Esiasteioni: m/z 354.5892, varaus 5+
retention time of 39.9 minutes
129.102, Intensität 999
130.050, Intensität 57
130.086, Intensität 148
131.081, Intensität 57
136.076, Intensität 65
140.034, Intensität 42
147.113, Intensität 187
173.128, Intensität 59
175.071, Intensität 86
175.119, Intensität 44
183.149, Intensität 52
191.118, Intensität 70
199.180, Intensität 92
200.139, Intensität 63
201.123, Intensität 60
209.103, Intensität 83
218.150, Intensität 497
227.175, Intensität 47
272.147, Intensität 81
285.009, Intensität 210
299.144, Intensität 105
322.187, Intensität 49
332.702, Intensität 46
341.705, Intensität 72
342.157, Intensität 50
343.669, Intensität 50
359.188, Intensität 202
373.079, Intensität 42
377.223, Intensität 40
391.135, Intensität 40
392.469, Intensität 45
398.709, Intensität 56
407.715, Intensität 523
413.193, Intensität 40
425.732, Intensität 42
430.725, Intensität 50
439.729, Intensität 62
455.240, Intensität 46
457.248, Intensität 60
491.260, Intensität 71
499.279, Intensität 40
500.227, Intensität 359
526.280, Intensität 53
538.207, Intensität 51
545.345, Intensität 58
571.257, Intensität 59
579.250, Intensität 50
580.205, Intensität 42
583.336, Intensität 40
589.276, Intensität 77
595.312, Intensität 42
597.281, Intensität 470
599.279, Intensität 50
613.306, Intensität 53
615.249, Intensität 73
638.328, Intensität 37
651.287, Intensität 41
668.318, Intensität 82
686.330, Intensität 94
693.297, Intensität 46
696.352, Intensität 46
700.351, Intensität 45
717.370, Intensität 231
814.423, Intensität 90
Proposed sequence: DSAHGFLKVPPRMDAK
Reliability: fairly confident, 90%
Other contenders: none found
Elemental formula: C78H125N23O22S | Error: +0.3 ppm | Matched intensity: 64% | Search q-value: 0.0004 | From protein: Serotransferrin (TF, P02787) | Protein positions: 316-331 | Taxon: Homo sapiens | Observed mass: 1767.910 Da | Residues whose order the peaks leave open: D1-A3, H4-F6, L7-K8, P11-D14
Annotation: 147.11 y1 +K, 218.15 y2 +A, 717.37 y6, 359.19 y6++, 814.42 y7 +P, 407.72 y7++, 272.15 y7+++, 457.25 y8++ +V, 499.28 y13+++, 615.25 b6, 129.10 y1-H2O, 130.09 y1-NH3, 200.14 y2-H2O, 201.12 y2-NH3, 398.71 y7-H2O++, 175.07 a2, 342.16 int HGF, 413.19 int AHGF, 455.24 int HGFL, 500.23 int PRMD, 597.28 int PPRMD, 668.32 int PPRMDA

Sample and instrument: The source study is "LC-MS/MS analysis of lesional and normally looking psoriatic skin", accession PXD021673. Organism of origin: Homo sapiens. Conditions of this sample: material: healthy skin; clinical group: healthy volunteer. Digestion of the proteins employed trypsin. For these measurements the instrument was Q Exactive and fragmentation was done by HCD.